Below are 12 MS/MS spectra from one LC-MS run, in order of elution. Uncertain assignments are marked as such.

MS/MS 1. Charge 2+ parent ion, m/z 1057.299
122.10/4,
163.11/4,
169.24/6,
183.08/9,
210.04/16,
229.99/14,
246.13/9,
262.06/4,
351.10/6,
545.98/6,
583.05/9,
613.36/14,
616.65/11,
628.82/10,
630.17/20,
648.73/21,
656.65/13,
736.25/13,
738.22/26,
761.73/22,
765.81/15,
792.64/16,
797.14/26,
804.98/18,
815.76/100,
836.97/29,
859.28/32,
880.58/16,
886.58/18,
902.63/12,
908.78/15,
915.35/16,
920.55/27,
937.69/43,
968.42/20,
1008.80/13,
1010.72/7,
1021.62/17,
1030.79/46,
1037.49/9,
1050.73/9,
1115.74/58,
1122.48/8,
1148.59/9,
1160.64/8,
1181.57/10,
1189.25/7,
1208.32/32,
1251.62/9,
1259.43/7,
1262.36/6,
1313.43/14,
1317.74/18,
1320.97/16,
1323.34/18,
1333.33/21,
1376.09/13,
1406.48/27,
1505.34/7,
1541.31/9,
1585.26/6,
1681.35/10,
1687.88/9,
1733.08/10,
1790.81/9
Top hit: none found

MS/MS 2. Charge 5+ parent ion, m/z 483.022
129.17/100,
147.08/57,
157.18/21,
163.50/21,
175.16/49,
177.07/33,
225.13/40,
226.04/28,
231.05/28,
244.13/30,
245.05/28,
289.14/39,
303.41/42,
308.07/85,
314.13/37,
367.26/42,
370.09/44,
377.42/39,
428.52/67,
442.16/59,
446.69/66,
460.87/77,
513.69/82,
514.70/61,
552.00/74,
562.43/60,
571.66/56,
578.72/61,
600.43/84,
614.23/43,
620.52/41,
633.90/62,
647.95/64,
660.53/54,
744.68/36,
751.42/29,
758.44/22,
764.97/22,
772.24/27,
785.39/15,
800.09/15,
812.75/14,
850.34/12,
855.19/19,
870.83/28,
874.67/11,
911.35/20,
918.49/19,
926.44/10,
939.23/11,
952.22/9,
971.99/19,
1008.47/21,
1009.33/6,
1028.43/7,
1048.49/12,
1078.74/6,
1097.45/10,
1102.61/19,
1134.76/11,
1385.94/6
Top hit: unknown

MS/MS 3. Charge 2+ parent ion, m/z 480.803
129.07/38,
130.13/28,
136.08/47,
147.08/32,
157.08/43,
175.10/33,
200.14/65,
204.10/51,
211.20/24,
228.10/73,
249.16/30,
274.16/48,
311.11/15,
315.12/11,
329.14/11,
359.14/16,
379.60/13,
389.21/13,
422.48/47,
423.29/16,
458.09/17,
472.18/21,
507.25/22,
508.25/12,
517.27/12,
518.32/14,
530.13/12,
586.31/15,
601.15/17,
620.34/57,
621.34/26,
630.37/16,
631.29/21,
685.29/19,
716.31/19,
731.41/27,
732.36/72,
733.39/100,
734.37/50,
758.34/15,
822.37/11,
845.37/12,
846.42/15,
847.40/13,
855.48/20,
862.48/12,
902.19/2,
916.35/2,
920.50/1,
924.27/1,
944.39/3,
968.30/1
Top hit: no peptide assigned

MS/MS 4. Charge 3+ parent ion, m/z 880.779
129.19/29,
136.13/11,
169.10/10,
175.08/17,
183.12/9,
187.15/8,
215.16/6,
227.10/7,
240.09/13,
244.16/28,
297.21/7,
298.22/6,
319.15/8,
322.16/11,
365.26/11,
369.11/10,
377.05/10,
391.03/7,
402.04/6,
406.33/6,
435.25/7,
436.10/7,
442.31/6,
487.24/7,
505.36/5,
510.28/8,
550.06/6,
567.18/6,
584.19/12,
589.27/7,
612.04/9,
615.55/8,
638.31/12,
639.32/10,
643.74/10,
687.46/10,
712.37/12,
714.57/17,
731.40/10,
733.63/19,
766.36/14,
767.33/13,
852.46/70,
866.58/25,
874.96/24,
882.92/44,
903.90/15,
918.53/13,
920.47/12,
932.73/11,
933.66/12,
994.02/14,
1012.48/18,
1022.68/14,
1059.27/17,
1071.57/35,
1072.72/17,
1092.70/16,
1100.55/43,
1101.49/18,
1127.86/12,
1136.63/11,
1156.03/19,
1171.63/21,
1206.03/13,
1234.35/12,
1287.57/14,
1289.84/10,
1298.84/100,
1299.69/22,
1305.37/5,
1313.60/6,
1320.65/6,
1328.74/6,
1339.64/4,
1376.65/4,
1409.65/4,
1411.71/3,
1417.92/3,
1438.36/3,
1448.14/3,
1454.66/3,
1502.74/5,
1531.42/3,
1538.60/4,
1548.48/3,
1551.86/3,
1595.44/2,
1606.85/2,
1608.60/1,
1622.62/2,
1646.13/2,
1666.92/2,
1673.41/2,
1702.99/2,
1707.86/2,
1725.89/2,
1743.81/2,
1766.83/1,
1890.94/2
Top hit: no confident match

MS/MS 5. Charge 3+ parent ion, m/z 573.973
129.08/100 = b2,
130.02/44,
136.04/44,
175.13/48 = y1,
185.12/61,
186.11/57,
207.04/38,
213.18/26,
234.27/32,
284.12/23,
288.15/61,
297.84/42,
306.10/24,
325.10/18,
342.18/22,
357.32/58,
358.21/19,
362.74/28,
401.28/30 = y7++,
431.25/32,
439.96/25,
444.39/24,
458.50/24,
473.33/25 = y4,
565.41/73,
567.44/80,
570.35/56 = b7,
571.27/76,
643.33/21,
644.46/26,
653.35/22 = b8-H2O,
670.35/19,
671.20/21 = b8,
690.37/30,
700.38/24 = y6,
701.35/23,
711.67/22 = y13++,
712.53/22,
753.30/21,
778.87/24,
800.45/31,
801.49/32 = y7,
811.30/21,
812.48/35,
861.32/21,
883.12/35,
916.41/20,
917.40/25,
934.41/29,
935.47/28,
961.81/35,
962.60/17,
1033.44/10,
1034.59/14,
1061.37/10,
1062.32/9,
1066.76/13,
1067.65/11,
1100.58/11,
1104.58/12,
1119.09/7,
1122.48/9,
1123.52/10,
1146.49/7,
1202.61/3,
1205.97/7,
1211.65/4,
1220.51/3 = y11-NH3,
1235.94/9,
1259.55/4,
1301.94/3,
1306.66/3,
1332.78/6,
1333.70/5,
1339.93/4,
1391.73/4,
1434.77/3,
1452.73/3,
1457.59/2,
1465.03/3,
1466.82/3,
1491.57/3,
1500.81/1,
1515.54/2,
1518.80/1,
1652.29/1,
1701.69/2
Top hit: AGAVLASTTM[+15.9949]TNLQVAR
Confidence: 60%

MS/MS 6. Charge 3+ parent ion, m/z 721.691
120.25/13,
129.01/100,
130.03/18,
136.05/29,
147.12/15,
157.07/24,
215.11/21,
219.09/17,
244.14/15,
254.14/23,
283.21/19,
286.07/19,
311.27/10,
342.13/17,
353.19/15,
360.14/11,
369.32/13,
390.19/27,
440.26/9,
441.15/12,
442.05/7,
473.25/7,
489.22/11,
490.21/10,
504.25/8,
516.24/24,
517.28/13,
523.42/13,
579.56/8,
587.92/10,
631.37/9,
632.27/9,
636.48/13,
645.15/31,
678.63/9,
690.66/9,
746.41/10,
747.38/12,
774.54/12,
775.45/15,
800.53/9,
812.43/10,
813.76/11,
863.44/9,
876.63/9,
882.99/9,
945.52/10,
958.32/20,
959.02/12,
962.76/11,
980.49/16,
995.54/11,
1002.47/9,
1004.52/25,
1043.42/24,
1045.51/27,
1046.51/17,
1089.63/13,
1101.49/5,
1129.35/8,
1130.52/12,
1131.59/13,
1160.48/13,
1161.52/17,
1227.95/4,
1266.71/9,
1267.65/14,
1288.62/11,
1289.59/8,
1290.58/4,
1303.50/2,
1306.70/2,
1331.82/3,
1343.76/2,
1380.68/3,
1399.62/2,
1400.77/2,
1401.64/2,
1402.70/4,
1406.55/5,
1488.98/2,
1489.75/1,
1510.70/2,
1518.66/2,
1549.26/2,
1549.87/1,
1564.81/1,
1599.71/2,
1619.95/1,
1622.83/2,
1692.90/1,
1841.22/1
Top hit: unassigned

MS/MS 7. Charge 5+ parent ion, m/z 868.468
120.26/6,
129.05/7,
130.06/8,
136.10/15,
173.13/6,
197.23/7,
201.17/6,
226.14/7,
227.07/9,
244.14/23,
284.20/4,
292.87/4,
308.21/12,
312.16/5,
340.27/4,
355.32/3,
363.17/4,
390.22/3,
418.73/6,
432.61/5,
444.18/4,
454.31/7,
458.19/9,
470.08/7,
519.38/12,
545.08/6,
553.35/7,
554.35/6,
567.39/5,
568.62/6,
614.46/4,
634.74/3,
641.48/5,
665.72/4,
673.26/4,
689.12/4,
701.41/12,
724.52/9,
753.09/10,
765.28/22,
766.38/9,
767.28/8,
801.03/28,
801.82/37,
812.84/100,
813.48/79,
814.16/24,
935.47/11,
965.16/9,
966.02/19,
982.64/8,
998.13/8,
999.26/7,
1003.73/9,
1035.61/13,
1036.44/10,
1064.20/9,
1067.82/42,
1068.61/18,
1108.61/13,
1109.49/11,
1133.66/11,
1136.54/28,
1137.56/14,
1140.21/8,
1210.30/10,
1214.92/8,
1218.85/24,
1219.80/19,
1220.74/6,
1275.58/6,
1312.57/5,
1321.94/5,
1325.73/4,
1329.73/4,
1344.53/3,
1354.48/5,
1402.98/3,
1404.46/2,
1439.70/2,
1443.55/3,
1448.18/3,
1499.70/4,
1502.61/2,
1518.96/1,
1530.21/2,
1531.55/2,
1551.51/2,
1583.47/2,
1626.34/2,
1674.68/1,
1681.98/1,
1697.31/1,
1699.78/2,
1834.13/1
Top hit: unknown

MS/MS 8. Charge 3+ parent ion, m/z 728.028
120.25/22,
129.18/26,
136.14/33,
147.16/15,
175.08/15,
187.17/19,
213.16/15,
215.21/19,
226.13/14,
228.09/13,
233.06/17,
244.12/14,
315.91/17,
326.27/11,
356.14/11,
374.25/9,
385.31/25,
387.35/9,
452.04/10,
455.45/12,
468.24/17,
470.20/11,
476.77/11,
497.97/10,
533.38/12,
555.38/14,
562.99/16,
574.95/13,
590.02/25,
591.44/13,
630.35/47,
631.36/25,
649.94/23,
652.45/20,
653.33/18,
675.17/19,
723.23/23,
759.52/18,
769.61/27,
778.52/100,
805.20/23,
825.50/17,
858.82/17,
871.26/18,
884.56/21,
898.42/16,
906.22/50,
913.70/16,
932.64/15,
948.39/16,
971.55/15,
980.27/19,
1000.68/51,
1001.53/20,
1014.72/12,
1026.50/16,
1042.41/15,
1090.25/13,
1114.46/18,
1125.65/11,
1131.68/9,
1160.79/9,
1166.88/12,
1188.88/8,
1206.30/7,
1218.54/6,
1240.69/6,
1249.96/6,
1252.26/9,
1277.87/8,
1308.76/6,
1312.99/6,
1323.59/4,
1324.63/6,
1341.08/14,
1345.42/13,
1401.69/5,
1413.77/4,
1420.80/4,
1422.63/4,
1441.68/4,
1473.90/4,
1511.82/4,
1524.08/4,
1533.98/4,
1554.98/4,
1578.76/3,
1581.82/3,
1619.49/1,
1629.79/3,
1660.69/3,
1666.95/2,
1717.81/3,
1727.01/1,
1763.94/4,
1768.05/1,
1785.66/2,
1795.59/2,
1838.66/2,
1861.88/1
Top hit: no confident match

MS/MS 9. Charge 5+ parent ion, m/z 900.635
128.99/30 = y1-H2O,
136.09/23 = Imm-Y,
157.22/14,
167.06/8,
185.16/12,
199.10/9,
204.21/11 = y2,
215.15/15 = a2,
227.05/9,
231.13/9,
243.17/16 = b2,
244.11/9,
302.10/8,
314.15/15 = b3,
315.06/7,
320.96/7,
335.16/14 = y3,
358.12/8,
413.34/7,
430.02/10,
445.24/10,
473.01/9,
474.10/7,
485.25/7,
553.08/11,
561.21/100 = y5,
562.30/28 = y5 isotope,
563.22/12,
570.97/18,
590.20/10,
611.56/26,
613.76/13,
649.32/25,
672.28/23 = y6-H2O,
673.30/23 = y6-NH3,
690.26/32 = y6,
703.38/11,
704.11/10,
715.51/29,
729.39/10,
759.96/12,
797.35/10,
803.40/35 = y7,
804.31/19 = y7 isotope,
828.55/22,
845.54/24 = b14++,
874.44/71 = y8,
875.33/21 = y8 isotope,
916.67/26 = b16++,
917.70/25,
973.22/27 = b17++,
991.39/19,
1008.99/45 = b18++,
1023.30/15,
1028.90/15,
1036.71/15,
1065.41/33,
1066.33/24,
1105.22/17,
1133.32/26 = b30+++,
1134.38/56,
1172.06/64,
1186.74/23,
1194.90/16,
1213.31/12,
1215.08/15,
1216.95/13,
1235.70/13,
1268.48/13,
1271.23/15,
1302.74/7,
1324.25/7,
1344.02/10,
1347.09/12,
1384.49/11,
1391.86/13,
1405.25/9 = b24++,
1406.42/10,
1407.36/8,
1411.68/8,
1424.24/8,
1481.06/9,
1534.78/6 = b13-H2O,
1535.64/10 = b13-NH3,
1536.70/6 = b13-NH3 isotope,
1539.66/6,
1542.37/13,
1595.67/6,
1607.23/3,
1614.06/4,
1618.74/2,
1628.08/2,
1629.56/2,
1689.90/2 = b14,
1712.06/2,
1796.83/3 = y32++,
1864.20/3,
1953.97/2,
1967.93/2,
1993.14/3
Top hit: IEALQTHDNHMVYHAALALIEKYFSGEEADDIALEPEMGK
Confidence: 90%
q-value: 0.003; Residues whose order the peaks leave open: I1-E2, L4-D8, N9-H14, L19-F24, S25-D30, D31-I32, P36-E37, G39-K40

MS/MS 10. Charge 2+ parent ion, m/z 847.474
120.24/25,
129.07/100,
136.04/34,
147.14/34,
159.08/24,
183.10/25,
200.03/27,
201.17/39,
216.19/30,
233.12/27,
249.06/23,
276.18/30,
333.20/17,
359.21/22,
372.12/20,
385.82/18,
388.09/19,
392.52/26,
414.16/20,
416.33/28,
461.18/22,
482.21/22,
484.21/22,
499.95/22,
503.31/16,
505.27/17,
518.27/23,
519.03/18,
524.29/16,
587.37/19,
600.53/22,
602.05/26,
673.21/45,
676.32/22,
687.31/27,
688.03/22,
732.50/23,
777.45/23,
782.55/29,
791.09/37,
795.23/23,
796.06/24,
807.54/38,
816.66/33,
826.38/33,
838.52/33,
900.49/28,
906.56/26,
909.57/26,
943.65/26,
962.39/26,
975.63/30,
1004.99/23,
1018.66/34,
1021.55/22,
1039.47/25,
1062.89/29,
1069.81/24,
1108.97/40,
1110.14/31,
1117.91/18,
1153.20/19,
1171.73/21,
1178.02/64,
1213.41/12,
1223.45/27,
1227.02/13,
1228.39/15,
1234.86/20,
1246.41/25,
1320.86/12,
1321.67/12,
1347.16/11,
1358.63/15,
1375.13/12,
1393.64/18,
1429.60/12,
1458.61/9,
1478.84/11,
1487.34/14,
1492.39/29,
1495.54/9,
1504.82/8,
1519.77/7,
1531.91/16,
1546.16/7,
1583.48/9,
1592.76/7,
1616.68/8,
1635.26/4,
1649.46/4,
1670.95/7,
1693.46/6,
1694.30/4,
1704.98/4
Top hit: unidentified

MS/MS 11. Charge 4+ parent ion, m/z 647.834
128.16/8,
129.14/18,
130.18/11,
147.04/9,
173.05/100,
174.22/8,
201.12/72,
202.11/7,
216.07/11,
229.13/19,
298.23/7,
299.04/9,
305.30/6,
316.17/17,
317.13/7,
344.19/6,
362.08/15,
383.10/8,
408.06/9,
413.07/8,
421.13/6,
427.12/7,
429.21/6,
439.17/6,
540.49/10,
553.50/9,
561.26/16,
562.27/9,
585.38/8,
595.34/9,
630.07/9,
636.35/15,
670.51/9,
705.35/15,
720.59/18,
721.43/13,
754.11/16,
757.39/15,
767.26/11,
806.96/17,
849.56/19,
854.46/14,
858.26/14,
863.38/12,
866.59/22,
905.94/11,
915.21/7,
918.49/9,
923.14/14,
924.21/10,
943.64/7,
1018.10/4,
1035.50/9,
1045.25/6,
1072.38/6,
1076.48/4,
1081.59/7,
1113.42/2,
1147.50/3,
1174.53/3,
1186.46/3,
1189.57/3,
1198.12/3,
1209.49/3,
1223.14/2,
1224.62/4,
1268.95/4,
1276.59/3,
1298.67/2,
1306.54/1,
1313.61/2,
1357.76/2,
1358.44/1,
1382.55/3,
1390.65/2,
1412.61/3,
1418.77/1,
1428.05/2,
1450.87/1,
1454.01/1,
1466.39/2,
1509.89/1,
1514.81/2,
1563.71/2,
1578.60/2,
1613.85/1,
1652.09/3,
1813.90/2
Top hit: unidentified

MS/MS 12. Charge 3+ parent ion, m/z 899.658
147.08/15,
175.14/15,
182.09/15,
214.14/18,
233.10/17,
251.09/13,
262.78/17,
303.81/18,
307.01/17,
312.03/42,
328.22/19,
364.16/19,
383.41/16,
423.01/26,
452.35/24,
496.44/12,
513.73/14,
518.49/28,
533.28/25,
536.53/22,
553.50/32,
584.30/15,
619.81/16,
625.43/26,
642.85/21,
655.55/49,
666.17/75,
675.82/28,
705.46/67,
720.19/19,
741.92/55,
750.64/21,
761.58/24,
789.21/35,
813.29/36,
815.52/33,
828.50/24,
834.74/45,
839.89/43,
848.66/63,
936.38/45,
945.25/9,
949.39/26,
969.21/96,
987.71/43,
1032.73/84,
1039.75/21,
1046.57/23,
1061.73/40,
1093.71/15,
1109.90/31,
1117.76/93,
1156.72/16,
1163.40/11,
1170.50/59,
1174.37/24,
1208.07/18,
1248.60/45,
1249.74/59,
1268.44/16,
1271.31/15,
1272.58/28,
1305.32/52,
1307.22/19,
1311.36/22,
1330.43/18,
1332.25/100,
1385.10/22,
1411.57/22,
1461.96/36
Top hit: unassigned

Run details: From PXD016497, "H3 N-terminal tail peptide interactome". Source species: Xenopus laevis. The protein sample was treated with trypsin for digestion. MS2 spectra: HCD, acquired on Orbitrap Fusion. Fragments were measured at unit resolution, so match them within 0.5 m/z.